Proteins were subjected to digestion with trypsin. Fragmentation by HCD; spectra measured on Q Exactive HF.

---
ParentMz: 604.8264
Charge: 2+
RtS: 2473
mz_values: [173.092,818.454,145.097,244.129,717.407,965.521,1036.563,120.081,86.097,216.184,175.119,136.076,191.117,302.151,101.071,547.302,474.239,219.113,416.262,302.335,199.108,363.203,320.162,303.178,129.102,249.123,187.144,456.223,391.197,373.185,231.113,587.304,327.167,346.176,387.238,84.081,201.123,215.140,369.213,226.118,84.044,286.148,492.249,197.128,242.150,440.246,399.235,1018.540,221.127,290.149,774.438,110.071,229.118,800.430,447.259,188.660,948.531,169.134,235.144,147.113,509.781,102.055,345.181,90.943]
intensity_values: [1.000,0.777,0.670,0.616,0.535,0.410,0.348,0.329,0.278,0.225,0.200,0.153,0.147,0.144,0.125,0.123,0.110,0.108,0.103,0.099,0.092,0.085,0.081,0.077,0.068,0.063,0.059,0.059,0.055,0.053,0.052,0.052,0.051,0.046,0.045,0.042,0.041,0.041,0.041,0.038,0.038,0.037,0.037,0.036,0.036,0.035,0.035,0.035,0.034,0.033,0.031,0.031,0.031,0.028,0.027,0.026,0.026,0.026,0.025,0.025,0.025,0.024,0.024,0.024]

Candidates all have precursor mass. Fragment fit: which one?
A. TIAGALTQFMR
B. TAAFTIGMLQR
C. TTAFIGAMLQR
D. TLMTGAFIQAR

Best fit: B

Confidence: confident, 99%
What each peak is:
84.044	immonium Q-NH3
86.097	immonium L/I
101.071	immonium Q
120.081	immonium F
145.097	a2
173.092	b2
175.119	y1
187.144	internal TI-CO
191.117	internal AF-CO
197.128	internal TI-H2O
215.140	internal TI
219.113	internal AF
221.127	internal FT-CO
226.118	b3-H2O
231.113	internal FT-H2O
242.150	internal LQ
244.129	b3
249.123	internal FT
286.148	y2-NH3
290.149	internal AAF
302.151	internal IGM
303.178	y2
320.162	internal AFT
363.203	a4
373.185	b4-H2O
391.197	b4
399.235	y3-NH3
416.262	y3
474.239	b5-H2O
492.249	b5
509.781	y9-H2O^2
547.302	y4
717.407	y6
818.454	y7
965.521	y8
1018.540	y9-H2O
1036.563	y9